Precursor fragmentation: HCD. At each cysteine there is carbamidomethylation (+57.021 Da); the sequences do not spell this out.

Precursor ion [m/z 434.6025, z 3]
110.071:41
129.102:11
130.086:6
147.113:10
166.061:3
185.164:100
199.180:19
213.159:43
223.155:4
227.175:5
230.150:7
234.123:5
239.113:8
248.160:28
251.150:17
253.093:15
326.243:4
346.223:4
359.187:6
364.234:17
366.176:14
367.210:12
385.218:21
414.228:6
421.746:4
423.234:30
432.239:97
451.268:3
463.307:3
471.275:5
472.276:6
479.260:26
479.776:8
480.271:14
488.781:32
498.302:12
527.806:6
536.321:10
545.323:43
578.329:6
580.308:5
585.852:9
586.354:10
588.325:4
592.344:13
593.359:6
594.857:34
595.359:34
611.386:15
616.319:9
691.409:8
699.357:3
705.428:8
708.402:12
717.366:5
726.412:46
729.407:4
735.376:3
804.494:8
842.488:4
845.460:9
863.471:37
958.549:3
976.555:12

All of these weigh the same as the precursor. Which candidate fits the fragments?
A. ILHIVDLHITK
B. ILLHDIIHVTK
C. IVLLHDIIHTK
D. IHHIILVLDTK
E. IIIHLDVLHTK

Select C (IVLLHDIIHTK).

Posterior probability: 99%
Explained peaks: 110.071: imm. H | 129.102: y(1)-H2O | 130.086: y(1)-NH3 | 147.113: y(1) | 185.164: a(2) | 199.180: int. LL-CO | 213.159: b(2) | 223.155: int. LH-CO | 227.175: int. LL | 230.150: y(2)-H2O | 239.113: int. HT | 248.160: y(2) | 251.150: int. LH | 253.093: int. HD | 326.243: b(3) | 364.234: int. LLH | 366.176: int. LHD | 367.210: y(3)-H2O | 385.218: y(3) | 423.234: y(7)-H2O²⁺ | 432.239: y(7)²⁺ | 479.260: int. LLHD | 479.776: y(8)-H2O²⁺ | 480.271: y(8)-NH3²⁺ | 488.781: y(8)²⁺ | 498.302: y(4) | 536.321: y(9)-H2O²⁺ | 545.323: y(9)²⁺ | 585.852: y(10)-H2O²⁺ | 586.354: y(10)-H2O²⁺ M+1 | 594.857: y(10)²⁺ | 595.359: y(10)²⁺ M+1 | 611.386: y(5) | 691.409: b(6) | 708.402: y(6)-H2O | 726.412: y(6) | 804.494: b(7) | 845.460: y(7)-H2O | 863.471: y(7) | 958.549: y(8)-H2O | 976.555: y(8)